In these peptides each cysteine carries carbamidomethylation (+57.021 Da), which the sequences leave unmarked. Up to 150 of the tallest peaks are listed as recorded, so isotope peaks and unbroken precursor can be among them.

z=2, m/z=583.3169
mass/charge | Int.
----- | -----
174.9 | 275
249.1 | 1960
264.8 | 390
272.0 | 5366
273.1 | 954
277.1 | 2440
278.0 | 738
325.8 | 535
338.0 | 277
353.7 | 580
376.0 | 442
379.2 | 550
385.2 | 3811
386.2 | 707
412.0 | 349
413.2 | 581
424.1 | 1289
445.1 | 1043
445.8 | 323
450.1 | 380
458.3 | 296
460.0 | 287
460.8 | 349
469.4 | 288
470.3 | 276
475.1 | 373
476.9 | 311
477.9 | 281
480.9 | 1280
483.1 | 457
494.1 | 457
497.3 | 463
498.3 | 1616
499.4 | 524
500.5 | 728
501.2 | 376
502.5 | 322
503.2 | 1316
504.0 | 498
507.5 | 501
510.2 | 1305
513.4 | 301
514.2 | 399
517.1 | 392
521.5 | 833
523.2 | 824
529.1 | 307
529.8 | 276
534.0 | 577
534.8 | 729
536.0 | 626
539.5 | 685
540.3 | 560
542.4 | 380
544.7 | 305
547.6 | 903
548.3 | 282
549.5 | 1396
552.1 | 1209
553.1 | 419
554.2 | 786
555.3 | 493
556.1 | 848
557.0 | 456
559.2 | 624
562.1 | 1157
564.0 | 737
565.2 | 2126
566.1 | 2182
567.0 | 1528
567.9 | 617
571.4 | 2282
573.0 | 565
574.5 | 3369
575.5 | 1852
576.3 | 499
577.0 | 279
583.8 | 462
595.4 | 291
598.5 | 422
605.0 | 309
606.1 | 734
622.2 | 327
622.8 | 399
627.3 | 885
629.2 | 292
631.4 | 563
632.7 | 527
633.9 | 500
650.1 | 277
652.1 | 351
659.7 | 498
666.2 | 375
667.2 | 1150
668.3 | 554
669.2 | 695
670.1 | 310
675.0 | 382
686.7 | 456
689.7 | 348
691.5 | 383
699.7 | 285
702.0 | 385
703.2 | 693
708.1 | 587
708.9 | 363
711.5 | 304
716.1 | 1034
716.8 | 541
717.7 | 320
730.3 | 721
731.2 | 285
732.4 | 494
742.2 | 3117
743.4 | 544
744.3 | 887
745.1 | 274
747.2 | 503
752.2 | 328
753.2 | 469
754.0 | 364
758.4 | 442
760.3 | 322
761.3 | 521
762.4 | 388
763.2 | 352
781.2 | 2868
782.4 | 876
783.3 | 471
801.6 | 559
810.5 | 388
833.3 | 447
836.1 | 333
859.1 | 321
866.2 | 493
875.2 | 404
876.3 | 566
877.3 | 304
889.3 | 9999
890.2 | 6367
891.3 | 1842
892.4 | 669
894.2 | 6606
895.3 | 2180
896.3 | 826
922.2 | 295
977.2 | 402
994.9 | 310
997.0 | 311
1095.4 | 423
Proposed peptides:
1. LYFDELLPR (99%)
Modifications: none; Molecular formula: C56H84N12O15; Share of listed intensity explained: 43%; Cleavages seen: 6 of 8; Protein match: chorismate mutase (KP509_21G045300, A0A8T2SBE9); Protein positions: 191-199
Peaks accounted for: {"249.1": "a2+", "272.0": "y2+", "277.1": "b2+", "385.2": "y3+", "386.2": "y3+ 13C", "424.1": "b3+", "445.1": "y7++", "498.3": "y4+", "499.4": "y4+ 13C", "574.5": "precursor-H2O++", "627.3": "y5+", "650.1": "b5-H2O+", "742.2": "y6+", "743.4": "y6+ 13C", "781.2": "b6+", "782.4": "b6+ 13C", "889.3": "y7+", "890.2": "y7+ 13C", "894.2": "b7+", "895.3": "b7+ 13C"}

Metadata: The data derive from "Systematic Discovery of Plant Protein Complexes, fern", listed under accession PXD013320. The sample is from Ceratopteris richardii. The protease here was trypsin. Note that the instrument was Orbitrap Fusion. MS2 resolution: low (0.5 m/z tolerance).